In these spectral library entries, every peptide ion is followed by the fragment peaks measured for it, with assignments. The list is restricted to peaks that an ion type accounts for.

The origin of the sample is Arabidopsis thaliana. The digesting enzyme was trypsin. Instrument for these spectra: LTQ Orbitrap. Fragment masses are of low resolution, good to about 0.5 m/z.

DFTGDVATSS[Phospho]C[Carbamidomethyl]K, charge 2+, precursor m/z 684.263
235.16 11 a2
263.07 7 b2
307.23 7 y2
346.16 7 b3-H2O
364.16 10 b3
463.23 9 y4-H3PO4
474.18 26 y3
518.24 8 b5-H2O
553.30 55 y10²⁺
561.21 13 y4
635.44 100 precursor-H3PO4²⁺
644.24 7 y5-H2O
662.23 50 y5
663.40 10 y5 M+1
706.14 13 b7
715.20 15 y6-H2O
733.21 89 y6
789.21 12 b8-H2O
807.25 25 b8
832.32 27 y7
876.25 11 b9-H2O
894.29 19 b9
947.46 13 y8
1004.29 46 y9
1005.26 8 y9 M+1
1105.31 39 y10
How sure: 0.90
Next best: DFTGDVATS[Phospho]SC[Carbamidomethyl]K (prob. 0.05)

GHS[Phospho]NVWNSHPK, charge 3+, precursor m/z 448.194
159.05 19 imm W
244.22 25 y2
288.15 7 b5²⁺
291.82 8 y5²⁺
367.32 45 b9³⁺
381.13 31 y3 or b6²⁺
384.70 49 y6²⁺
415.68 97 precursor-H3PO4³⁺
438.58 39 b7²⁺
468.23 28 y4
476.00 8 b4
477.27 16 b5-H3PO4
481.78 9 b8²⁺
525.86 9 y9-H3PO4²⁺
550.27 40 b9²⁺
575.15 94 b5 or y9²⁺
582.35 100 y5
583.42 18 y5 M+1
751.41 7 y6-NH3
768.39 20 y6
769.35 7 y6 M+1
How sure: 0.99

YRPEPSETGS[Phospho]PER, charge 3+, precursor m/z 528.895
320.14 24 b2
363.63 43 y6²⁺
401.33 34 y3
421.38 35 b7-H2O²⁺
430.36 28 b7²⁺
480.61 100 b8²⁺
500.23 51 b9-H2O²⁺
520.52 48 y9²⁺
543.98 23 b10-H3PO4²⁺
546.36 42 b4
568.12 15 y4
625.24 60 y5
628.24 23 y6-H3PO4
726.29 38 y6
727.38 20 y6 M+1
730.40 32 b6
859.42 23 b7
860.41 13 b7 M+1
How sure: 0.99

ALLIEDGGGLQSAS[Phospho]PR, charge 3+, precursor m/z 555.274
185.10 11 b2
272.15 17 y2
298.25 14 b3
363.30 24 y6²⁺
411.13 20 b4
439.22 28 y3
470.30 9 b10²⁺
476.83 4 y9²⁺
505.26 8 y10²⁺
510.27 30 y4
511.20 5 y4 M+1
522.77 19 precursor-H3PO4³⁺
534.32 18 b11²⁺
540.21 20 b5
541.38 5 b5 M+1
568.80 7 b12-H2O²⁺
577.95 17 b12²⁺
597.21 54 y5
598.30 12 y5 M+1
604.35 13 b13-H2O²⁺
613.50 9 b13²⁺
627.45 38 y12²⁺
647.77 6 b14-H3PO4²⁺
655.34 8 b6
674.99 68 y13-H2O²⁺
684.06 35 y13²⁺
707.24 7 y6-H2O
708.31 17 y6-NH3
709.30 4 y6-NH3 M+1
725.27 15 y6
726.29 5 y6 M+1
731.53 100 y14-H2O²⁺
740.49 60 y14²⁺
808.47 4 b9-H2O
826.31 19 b9
827.40 4 b9 M+1
939.35 14 b10
940.38 8 b10 M+1
1067.48 4 b11
How sure: 0.98

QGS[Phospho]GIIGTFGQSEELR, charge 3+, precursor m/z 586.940
288.18 22 y2
417.38 37 y3
483.45 45 y8²⁺
506.19 28 b5-NH3
523.31 30 b5
546.30 67 y4
553.43 100 y10-H2O²⁺
562.44 94 y10²⁺
607.44 41 b12²⁺
610.01 54 y11-H2O²⁺
619.07 97 y11²⁺
633.38 98 y5
634.48 13 y5 M+1
636.20 47 b6
696.45 13 b8-H3PO4
761.44 34 y6
762.50 10 y6 M+1
800.40 21 y7-H2O
801.41 21 y7-NH3
818.45 90 y7
819.35 25 y7 M+1
965.57 18 y8
How sure: 0.99